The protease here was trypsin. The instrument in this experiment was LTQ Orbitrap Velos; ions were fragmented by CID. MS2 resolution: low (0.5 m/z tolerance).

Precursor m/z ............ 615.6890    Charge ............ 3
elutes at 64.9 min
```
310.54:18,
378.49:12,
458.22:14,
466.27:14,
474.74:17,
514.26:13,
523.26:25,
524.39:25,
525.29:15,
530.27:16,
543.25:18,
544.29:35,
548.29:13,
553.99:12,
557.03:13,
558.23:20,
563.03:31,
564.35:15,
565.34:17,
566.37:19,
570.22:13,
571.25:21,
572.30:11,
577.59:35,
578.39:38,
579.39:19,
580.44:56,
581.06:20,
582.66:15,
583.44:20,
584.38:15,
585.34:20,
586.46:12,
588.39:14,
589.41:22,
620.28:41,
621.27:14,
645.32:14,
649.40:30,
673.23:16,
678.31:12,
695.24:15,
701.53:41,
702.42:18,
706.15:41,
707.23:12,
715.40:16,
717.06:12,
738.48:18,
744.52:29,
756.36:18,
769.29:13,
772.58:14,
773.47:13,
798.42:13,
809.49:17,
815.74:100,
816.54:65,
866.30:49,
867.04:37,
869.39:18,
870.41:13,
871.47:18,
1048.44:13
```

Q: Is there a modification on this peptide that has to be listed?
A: Yes, a heavy SILAC label on K7, a heavy SILAC label on K10 and a heavy SILAC label on R16.

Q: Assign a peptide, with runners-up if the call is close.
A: ITGYIIK[Label:13C(6)15N(2)]YEK[Label:13C(6)15N(2)]PGSPPR[Label:13C(6)15N(4)]
Probability: 99%
Lower-ranked matches: none found

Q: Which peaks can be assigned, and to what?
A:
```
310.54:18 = ?,
378.49:12 = ?,
458.22:14 = ?,
466.27:14 = y4,
474.74:17 = ?,
514.26:13 = ?,
523.26:25 = y5,
524.39:25 = ?,
525.29:15 = ?,
530.27:16 = b5-H2O,
543.25:18 = ?,
544.29:35 = y14+++,
548.29:13 = b5,
553.99:12 = ?,
557.03:13 = ?,
558.23:20 = ?,
563.03:31 = ?,
564.35:15 = ?,
565.34:17 = ?,
566.37:19 = ?,
570.22:13 = ?,
571.25:21 = ?,
572.30:11 = ?,
577.59:35 = ?,
578.39:38 = y15+++,
579.39:19 = ?,
580.44:56 = ?,
581.06:20 = ?,
582.66:15 = ?,
583.44:20 = ?,
584.38:15 = ?,
585.34:20 = ?,
586.46:12 = ?,
588.39:14 = ?,
589.41:22 = ?,
620.28:41 = y6,
621.27:14 = y6 isotope,
645.32:14 = ?,
649.40:30 = y11++,
673.23:16 = ?,
678.31:12 = ?,
695.24:15 = ?,
701.53:41 = ?,
702.42:18 = ?,
706.15:41 = y12++,
707.23:12 = ?,
715.40:16 = ?,
717.06:12 = ?,
738.48:18 = y7-H2O,
744.52:29 = ?,
756.36:18 = y7,
769.29:13 = ?,
772.58:14 = ?,
773.47:13 = ?,
798.42:13 = ?,
809.49:17 = ?,
815.74:100 = y14++,
816.54:65 = ?,
866.30:49 = y15++,
867.04:37 = ?,
869.39:18 = ?,
870.41:13 = ?,
871.47:18 = ?,
1048.44:13 = y9
```

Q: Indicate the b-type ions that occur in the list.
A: b5.

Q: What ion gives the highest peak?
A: m/z 815.74, ion y14++, the last 14 residues (GYIIKYEKPGSPPR), charge 2+.

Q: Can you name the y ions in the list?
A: y4, y5, y6, y7, y9, y11, y12, y14 and y15.

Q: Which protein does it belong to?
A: Fibronectin (FN1, P02751), residues 2021 to 2036.